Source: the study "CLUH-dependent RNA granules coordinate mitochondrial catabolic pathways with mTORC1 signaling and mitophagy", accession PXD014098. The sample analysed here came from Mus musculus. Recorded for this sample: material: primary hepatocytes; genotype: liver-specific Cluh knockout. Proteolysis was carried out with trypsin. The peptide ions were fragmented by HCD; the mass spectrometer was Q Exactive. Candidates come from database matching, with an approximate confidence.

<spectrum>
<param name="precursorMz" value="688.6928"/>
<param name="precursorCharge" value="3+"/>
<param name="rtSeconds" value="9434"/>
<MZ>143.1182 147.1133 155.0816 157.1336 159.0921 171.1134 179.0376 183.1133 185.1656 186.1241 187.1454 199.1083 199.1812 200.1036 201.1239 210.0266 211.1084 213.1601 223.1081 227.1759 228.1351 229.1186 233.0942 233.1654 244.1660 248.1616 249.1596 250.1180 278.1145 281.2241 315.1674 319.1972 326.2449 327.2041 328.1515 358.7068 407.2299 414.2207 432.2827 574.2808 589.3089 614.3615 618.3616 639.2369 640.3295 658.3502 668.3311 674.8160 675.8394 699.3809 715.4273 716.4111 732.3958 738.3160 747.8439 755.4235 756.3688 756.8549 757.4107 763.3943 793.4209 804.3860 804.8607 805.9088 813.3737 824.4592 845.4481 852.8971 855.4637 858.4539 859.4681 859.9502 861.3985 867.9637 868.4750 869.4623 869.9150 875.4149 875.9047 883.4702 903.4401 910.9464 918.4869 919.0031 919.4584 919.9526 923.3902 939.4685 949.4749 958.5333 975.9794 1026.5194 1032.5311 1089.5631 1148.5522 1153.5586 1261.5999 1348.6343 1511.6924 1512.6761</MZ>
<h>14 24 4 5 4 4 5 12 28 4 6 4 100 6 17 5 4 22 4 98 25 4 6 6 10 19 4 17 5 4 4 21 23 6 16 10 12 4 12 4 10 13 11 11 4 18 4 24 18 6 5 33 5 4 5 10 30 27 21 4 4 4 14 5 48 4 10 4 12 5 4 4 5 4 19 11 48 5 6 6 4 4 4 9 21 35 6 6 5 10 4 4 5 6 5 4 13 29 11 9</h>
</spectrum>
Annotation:
y1 147.1133
y2 248.1616
y3 319.1972
y4 432.2827
y5 618.3616
y6 755.4235
y7 869.4623
y9 2+ 574.2808
y10 1261.5999
y11 1348.6343
y11 2+ 674.8160
y12 1511.6924
y13 2+ 813.3737
y14 2+ 869.9150
y15 2+ 919.4584
y16 2+ 975.9794
b2 227.1759
b3 326.2449
b9 1032.5311
y12-NH3 2+ 747.8439
y13-NH3 2+ 804.8607
y14-NH3 2+ 861.3985
y15-NH3 2+ 910.9464
a2 199.1812
internal LV-CO 185.1656
internal LV 213.1601
internal LN 228.1351
internal NY-CO 250.1180
internal NY 278.1145
internal VLN 327.2041
imm W 159.0921
y15 2+ isotope 919.9526
Call: LLVLNYSNDYNHWLATK (99%)
Mods: none | Molecular formula: C96H142N24O27 | Calculated mass: 2063.0476 Da | Matched intensity: 56% | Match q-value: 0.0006 | Source protein: Carbamoyl-phosphate synthase [ammonia], mitochondrial (Cps1, Q8C196) | Location: 131-147 | Observed mass: 2063.057 Da | Termini: one end was not made by the enzyme | Order not shown by the fragments: none